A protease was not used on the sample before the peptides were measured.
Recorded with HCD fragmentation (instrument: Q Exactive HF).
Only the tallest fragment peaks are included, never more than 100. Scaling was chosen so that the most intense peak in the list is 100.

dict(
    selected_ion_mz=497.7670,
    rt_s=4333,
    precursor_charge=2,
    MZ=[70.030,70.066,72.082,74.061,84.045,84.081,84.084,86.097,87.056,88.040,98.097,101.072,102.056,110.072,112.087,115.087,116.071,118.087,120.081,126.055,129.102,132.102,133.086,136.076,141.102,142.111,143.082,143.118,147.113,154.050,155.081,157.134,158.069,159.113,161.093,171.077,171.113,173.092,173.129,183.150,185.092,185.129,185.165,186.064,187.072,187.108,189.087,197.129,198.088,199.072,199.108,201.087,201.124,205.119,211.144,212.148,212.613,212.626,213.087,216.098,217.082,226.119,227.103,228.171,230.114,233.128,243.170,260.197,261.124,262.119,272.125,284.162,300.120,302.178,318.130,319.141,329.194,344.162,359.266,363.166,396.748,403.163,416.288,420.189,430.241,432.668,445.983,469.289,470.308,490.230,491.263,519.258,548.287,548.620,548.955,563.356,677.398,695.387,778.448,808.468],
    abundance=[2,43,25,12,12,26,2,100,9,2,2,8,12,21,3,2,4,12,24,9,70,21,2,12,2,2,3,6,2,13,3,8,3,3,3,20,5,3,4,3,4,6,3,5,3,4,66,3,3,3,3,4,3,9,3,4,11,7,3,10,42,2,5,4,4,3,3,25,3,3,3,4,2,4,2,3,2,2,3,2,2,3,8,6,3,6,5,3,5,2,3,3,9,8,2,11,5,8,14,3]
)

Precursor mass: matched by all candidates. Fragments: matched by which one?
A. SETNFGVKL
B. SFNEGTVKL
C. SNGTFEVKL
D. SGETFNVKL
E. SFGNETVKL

Answer A: SETNFGVKL. Matched fragment ions of the b and y series: 9 for A, 3 for B, 3 for C, 3 for D and 3 for E.

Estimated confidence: 99%
Peak labels: imm. V = 72.082, imm. T = 74.061, imm. E-H2O = 84.045, imm. K-NH3 = 84.081, imm. L/I = 86.097, imm. N = 87.056, imm. E = 102.056, imm. F = 120.081, y1 = 132.102, a2 = 189.087, b2-H2O = 199.072, b2 = 217.082, y2-NH3 = 243.170, y2 = 260.197, b3-H2O = 300.120, b3 = 318.130, internal NFG = 319.141, y3 = 359.266, internal TNF = 363.166, y4 = 416.288, internal TNFG = 420.189, y5 = 563.356, y6 = 677.398, y7 = 778.448